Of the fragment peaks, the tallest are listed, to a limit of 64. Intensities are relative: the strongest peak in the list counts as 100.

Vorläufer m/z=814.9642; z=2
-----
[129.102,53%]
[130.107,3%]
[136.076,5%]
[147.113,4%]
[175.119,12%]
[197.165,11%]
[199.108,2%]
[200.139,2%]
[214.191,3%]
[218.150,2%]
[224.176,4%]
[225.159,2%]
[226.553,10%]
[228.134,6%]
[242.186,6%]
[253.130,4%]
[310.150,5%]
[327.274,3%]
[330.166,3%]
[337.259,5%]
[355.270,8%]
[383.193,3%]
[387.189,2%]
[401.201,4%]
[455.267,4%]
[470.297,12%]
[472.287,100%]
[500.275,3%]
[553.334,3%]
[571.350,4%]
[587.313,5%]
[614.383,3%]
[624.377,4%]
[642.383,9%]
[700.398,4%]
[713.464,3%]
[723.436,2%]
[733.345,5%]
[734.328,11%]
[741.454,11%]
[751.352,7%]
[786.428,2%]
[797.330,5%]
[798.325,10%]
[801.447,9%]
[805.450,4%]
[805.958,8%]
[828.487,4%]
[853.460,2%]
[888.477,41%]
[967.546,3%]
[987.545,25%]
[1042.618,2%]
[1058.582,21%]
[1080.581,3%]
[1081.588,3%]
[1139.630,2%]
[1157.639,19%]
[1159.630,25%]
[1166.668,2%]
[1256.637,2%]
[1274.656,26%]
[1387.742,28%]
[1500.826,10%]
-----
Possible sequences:
- KLLDTAVSTLDPTVR - 99%
Monoisotopic mass: 1627.9145 Da
Precursor mass error: -0.4 ppm
Explained intensity: 71%
Bonds covered: 12 of 14
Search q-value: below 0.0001
Protein: ABC-type dipeptide transport system, periplasmic component (Ferpe_0409, H9UAK6)
Taxon: Fervidobacterium pennivorans
Measured neutral mass: 1627.914 Da
Order not shown by the fragments: P12-V14
Explained peaks:
-----
[129.102,53%] = ?
[130.107,3%] = ?
[136.076,5%] = ?
[147.113,4%] = ?
[175.119,12%] = y_1
[197.165,11%] = ?
[199.108,2%] = PT internal
[200.139,2%] = ?
[214.191,3%] = a_2
[218.150,2%] = ?
[224.176,4%] = b_2-18
[225.159,2%] = b_2-17
[226.553,10%] = ?
[228.134,6%] = ?
[242.186,6%] = b_2
[253.130,4%] = ?
[310.150,5%] = ?
[327.274,3%] = a_3
[330.166,3%] = LDT internal
[337.259,5%] = b_3-18
[355.270,8%] = b_3
[383.193,3%] = ?
[387.189,2%] = DTAV internal
[401.201,4%] = LDTA internal
[455.267,4%] = ?
[470.297,12%] = b_4
[472.287,100%] = y_4
[500.275,3%] = ?
[553.334,3%] = b_5-18
[571.350,4%] = b_5
[587.313,5%] = y_5
[614.383,3%] = a_6
[624.377,4%] = ?
[642.383,9%] = b_6
[700.398,4%] = y_6
[713.464,3%] = ?
[723.436,2%] = b_7-18
[733.345,5%] = ?
[734.328,11%] = ?
[741.454,11%] = b_7
[751.352,7%] = ?
[786.428,2%] = ?
[797.330,5%] = ?
[798.325,10%] = ?
[801.447,9%] = y_7
[805.450,4%] = ?
[805.958,8%] = precursor-18^2+
[828.487,4%] = b_8
[853.460,2%] = ?
[888.477,41%] = y_8
[967.546,3%] = ?
[987.545,25%] = y_9
[1042.618,2%] = b_10
[1058.582,21%] = y_10
[1080.581,3%] = ?
[1081.588,3%] = ?
[1139.630,2%] = b_11-18
[1157.639,19%] = b_11
[1159.630,25%] = y_11
[1166.668,2%] = ?
[1256.637,2%] = y_12-18
[1274.656,26%] = y_12
[1387.742,28%] = y_13
[1500.826,10%] = y_14
-----

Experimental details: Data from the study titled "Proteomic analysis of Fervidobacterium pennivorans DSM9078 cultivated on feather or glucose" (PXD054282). Taxon: Fervidobacterium pennivorans DSM 9078. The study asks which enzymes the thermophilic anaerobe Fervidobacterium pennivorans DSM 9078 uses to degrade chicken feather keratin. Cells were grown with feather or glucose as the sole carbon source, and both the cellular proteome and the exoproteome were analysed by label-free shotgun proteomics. Sample conditions: strain: DSM 9078; genome: CP003260. Protein cleavage by trypsin. Note that the instrument was Orbitrap Exploris 480.